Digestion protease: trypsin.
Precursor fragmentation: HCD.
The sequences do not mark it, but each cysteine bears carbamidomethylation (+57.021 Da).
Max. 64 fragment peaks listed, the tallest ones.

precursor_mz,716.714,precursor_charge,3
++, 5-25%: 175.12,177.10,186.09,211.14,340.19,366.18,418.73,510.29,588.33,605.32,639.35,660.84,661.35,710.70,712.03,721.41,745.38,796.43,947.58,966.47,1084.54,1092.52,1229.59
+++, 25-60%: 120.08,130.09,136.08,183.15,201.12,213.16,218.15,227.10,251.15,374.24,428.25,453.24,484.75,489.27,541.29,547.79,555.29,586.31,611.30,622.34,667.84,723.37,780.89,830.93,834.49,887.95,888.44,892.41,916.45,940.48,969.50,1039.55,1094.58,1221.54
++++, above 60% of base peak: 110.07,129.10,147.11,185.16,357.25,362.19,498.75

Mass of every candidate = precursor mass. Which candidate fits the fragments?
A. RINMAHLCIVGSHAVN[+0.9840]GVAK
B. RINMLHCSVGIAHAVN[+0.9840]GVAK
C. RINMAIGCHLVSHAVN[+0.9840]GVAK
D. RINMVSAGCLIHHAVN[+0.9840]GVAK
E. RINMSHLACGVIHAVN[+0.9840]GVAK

The answer is A, RINMAHLCIVGSHAVN[+0.9840]GVAK. Matched ions (b and y): 18 for A, 10 for B, 11 for C, 10 for D and 10 for E.

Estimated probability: 0.99
Labelled peaks:
110.07 Imm-H
129.10 y1-H2O
130.09 y1-NH3
147.11 y1
185.16 int. IV-CO
201.12 y2-NH3
213.16 int. IV
218.15 y2
251.15 int. HL
362.19 b6(2+)
374.24 y4
418.73 b7(2+)
489.27 y5
498.75 b8(2+)
555.29 b9(2+)
586.31 b5
588.33 y6
667.84 b12-H2O(2+)
710.70 precursor-H2O(3+)
723.37 b6
745.38 b13(2+)
780.89 b14(2+)
796.43 y8
887.95 b16(2+)
916.45 b17(2+)
940.48 y10
1039.55 y11